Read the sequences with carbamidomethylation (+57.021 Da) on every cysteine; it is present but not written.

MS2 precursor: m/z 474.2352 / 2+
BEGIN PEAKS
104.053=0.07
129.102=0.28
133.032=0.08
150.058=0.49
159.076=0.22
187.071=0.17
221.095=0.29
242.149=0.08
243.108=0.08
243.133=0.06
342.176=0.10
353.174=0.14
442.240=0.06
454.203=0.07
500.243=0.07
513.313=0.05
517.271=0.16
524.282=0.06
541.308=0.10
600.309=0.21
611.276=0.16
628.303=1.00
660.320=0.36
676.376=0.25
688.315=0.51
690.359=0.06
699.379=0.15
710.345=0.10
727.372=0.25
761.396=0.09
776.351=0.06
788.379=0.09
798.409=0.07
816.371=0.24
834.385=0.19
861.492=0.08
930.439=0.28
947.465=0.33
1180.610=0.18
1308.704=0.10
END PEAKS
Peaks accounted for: 104.053 immonium M; 150.058 y1; 159.076 a2; 187.071 b2; 221.095 y2; 243.108 NQ internal; 342.176 NQV internal; 442.240 AKNQ internal; 500.243 b5; 600.309 a6; 611.276 b6-17; 628.303 b6; 690.359 y6; 699.379 a7; 710.345 b7-17; 727.372 b7; 761.396 y7; 798.409 b8; 947.465 precursor
Matches: {"DAAKNQVAM": "99%"}
PTMs: none; Precursor error: +1.7 ppm; Intensity explained: 54%; Bond coverage: 6 of 8; Observed mass: 946.456 Da

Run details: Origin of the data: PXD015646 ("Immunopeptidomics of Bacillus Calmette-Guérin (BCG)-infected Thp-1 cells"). The sample: organism: Homo sapiens infected with Mycobacterium bovis BCG; strain: THP-1; material: macrophage-like cells (PMA-differentiated); treatment: infection with BCG-GFP; extract: HLA class I-bound peptides (W6/32 immunoprecipitation); fraction: pooled odd HPLC fractions. The workflow contained no protease digestion step. Instrument | Orbitrap Fusion Lumos.